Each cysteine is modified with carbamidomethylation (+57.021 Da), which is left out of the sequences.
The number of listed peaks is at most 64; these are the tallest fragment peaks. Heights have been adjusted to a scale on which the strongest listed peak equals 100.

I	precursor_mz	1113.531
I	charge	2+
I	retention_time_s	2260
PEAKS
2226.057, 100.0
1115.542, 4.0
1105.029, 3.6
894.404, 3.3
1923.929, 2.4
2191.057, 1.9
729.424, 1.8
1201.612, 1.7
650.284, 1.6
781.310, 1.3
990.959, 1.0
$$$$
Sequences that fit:
1. GTSGPSYMLMETNQGNQALVK | probable
Calculated mass: 2225.0457 Da; Cleavages seen: 6 of 20; From protein: Vacuolar membrane protease (SAMN05444388_10866, A0A1M5RB94); Species: Flavobacterium johnsoniae; Residues the ladder does not order: G1-G4, P5-Y7, E11-Q14, G15-K21
Ions assigned:
650.284  b7
729.424  y7
781.310  b8
894.404  b9
1105.029  precursor-17^2
1201.612  y11
1923.929  y17
2226.057  precursor

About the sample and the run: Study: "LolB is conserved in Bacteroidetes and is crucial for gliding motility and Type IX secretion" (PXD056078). The sample was prepared from Flavobacterium johnsoniae. Proteins were digested with trypsin. The instrument used was timsTOF Pro.